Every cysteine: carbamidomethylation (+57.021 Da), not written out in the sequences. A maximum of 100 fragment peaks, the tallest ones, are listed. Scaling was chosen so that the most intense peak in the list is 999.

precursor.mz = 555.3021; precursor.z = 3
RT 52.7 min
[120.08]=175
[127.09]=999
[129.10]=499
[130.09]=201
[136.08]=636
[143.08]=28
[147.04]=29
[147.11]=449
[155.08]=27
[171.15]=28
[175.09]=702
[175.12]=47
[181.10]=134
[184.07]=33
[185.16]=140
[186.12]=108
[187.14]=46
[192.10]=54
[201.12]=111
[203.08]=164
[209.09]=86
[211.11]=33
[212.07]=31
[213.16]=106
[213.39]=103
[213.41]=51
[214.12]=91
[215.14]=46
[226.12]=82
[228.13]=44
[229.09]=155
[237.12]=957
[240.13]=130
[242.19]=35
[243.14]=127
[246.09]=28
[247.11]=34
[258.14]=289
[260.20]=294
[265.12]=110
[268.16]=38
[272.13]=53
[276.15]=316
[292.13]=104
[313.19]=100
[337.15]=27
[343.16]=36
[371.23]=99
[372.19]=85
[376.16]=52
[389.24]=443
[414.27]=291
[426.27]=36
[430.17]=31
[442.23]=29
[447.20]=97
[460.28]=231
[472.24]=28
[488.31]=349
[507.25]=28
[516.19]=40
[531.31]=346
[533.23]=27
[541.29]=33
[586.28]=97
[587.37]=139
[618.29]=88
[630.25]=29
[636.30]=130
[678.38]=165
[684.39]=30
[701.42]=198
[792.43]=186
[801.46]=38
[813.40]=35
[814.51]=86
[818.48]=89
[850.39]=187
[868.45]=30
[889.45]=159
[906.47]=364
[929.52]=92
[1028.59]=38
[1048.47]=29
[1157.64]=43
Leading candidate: TYNKEVDLNVVIEK
Conf.: confident, 99%
Modifications: none; Mass error: +1.0 ppm; Explained intensity: 44%; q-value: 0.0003; Observed mass: 1662.884 Da; Residues whose order the peaks leave open: T1-Y2, N3-K4, V6-D7
Fragment assignments: y1-H2O (129.10), y1-NH3 (130.09), Imm-Y (136.08), y1 (147.11), a2 (237.12), b2-H2O (247.11), y2-H2O (258.14), b2 (265.12), y2 (276.15), int. NVV (313.19), int. DLN (343.16), y3-H2O (371.23), int. NKE (372.19), y3 (389.24), int. LNVV (426.27), int. VDLN (442.23), int. KEVD (472.24), y4 (488.31), b4 (507.25), y5 (587.37), b5-H2O (618.29), b5 (636.30), y6-NH3 (684.39), y6 (701.42), b7 (850.39), y9 (1028.59), y10 (1157.64)
Likely interfering peptide: AMNNFAAELK (2+), giving b2 (203.08), y2 (260.20), y4 (460.28), y5 (531.31), y6 (678.38), y7 (792.43), y8 (906.47)

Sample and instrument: Taxonomy: Dreissena polymorpha. Enzyme: trypsin. Source instrument: Q Exactive HF.